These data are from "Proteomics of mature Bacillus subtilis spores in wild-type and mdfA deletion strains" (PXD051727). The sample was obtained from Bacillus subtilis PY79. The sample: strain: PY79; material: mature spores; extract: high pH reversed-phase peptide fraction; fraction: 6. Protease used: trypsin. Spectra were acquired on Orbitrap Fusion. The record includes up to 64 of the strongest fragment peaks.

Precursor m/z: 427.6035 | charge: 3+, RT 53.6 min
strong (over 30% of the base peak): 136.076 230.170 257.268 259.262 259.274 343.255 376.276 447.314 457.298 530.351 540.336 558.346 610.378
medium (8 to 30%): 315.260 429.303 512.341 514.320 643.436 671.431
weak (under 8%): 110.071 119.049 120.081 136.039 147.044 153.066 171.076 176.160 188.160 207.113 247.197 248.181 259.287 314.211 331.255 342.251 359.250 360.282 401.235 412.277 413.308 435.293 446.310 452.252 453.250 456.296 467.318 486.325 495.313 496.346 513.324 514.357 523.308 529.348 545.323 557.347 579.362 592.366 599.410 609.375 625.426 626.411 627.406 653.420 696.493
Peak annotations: y1 +K[TMT6plex] at 376.276 | y2 +A at 447.314 | y3 +Y at 610.378 | b1 +[TMT6plex]-L at 343.255 | b2 +N at 457.298 | b3 +T at 558.346 | b4 +I at 671.431 | y1-NH3 at 359.250 | y3-H2O at 592.366 | b3-H2O at 540.336 | b4-H2O at 653.420 | a1 at 315.260 | a2 at 429.303 | a3 at 530.351 | a4 at 643.436 | imm. Y at 136.076 | whole tag at 230.170
Interpretation: [TMT6plex]-LNTIYAK[TMT6plex]
Certainty: 99%
Alternative assignments: none
Modified residues: a TMT 6/10/11-plex tag on the N-terminus and a TMT 6/10/11-plex tag on K7
Explained intensity: 71%
Neutral mass: 1279.789 Da
Order not shown by the fragments: none